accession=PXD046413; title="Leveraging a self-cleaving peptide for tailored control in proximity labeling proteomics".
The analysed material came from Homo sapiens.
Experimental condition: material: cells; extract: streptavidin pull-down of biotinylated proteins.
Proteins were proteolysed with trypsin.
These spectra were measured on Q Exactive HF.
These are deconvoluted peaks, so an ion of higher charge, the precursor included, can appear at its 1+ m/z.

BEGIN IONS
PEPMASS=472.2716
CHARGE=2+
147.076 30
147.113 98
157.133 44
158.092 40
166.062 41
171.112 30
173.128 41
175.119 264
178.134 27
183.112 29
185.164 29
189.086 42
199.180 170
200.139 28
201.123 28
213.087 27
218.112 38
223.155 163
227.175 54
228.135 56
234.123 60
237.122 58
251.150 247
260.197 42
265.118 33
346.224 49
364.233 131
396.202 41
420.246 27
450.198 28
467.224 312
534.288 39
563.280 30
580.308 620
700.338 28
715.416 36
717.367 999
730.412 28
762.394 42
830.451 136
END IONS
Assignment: ILHLYER (confidence 99%)
Modifications: none
Error: -0.1 ppm
Bond coverage: 5 of 6
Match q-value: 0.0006
Specificity: one end was not made by the enzyme
Order not fixed by the main ion series: Y5-E6
Peak annotations: 175.12: y1, 467.22: y3, 580.31: y4, 717.37: y5, 830.45: y6, 227.18: b2, 364.23: b3, 158.09: y1-NH3, 450.20: y3-NH3, 563.28: y4-NH3, 700.34: y5-NH3, 346.22: b3-H2O, 199.18: a2, 223.16: LH-CO internal, 251.15: LH internal